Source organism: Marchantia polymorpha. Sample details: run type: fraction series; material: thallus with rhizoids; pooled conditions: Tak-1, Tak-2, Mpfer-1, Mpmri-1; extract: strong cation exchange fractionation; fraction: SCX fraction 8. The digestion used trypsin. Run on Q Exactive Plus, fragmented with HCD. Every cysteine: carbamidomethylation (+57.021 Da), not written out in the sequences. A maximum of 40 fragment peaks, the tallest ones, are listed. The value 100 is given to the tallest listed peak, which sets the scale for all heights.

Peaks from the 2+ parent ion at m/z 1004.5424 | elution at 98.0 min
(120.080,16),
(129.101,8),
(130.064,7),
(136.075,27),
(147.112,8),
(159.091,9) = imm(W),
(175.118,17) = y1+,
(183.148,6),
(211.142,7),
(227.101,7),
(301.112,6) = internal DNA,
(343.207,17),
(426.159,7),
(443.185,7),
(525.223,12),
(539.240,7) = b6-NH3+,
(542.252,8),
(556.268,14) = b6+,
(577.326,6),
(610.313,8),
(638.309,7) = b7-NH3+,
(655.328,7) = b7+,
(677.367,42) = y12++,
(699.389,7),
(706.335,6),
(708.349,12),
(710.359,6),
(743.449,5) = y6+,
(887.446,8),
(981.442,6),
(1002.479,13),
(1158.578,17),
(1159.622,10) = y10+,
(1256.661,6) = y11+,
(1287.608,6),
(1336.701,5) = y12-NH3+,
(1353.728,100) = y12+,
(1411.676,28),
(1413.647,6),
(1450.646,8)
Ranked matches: {"AAIDNAVPPGMLDVWGILR": "very likely"}
Mods: none
Monoisotopic mass: 2007.0612 Da
Error: +4.5 ppm
Backbone bonds with an ion: 6 of 18
Observed mass: 2007.070 Da